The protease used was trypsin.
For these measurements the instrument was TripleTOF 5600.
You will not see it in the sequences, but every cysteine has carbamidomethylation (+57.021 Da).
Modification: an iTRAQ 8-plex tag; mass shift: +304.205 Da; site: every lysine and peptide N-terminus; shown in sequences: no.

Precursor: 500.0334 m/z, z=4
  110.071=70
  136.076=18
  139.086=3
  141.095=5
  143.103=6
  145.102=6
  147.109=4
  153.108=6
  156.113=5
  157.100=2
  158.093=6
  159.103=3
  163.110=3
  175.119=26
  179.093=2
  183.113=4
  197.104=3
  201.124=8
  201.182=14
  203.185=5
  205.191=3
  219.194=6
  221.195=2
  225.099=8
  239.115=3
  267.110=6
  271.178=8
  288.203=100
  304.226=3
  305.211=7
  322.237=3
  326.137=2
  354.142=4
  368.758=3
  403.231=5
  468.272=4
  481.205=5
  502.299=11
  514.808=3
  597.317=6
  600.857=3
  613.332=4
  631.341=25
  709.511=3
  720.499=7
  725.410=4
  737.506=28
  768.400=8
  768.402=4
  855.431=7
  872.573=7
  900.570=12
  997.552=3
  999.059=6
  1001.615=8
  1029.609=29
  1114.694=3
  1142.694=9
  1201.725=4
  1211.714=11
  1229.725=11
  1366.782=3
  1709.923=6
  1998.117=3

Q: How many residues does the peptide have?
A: 11 residues in total.

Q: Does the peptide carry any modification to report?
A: Negative.

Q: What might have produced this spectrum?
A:
1. KYELSHEVDLR	0.99

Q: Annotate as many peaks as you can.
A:
110.071	imm. H
136.076	imm. Y
158.093	y1-NH3
175.119	y1
183.113	internal-LS-H2O
197.104	internal-SH-CO
201.124	internal-LS
225.099	internal-SH
239.115	internal-HE-CO
267.110	internal-HE
271.178	y2-NH3
288.203	y2
305.211	whole tag
354.142	internal-SHE
403.231	y3
481.205	internal-HEVD
502.299	y4
613.332	y5-H2O
631.341	y5
709.511	a1
737.506	b1
768.400	y6
855.431	y7
872.573	a2
900.570	b2
999.059	p++
1001.615	a3
1029.609	b3
1114.694	a4
1142.694	b4
1201.725	a5
1211.714	b5-H2O
1229.725	b5
1366.782	b6
1709.923	b9

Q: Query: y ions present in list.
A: y1, y2, y3, y4, y5, y6 and y7.

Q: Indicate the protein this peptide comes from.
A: Lectin (Ahy_B09g098987, A0A444XSL0), residues 212 to 222.